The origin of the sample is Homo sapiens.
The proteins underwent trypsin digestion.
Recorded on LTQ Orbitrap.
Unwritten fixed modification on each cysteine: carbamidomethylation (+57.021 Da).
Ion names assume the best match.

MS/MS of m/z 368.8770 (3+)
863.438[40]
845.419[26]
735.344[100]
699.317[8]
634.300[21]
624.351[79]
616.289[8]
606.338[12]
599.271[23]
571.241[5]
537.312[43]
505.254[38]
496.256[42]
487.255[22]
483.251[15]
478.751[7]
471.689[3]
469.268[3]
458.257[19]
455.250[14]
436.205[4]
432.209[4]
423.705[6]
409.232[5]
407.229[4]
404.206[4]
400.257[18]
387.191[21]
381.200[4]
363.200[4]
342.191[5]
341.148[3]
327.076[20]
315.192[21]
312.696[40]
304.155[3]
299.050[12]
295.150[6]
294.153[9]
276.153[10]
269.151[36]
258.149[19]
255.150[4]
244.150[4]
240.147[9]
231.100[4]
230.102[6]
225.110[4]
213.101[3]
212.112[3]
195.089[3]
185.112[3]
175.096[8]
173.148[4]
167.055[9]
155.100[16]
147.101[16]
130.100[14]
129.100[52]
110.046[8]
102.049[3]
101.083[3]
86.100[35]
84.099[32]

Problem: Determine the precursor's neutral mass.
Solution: 1103.609 Da, the result of (m/z minus 1.00728) times 3.

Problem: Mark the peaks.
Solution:
- 276.15: y2
- 404.21: y3
- 505.25: y4
- 634.30: y5
- 735.34: y6
- 863.44: y7
- 129.10: y1-H2O
- 616.29: y5-H2O
- 845.42: y7-H2O
- 423.71: y7-NH3^2
- 363.20: prec-NH3^3

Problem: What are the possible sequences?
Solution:
1) LKKTETQEK	confident

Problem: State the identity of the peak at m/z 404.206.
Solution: m/z 404.206 = y3; the last 3 residues (QEK), charge 1+.

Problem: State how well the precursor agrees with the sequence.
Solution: Error in ppm: -8.6 (calculated m/z 368.8802).

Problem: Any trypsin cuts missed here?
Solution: 2 altogether: after K2 and K3.

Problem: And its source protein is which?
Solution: Thymosin beta-4, Y-chromosomal (TMSB4Y, O14604), residues 18 to 26 (other genes whose proteins hold it: 2).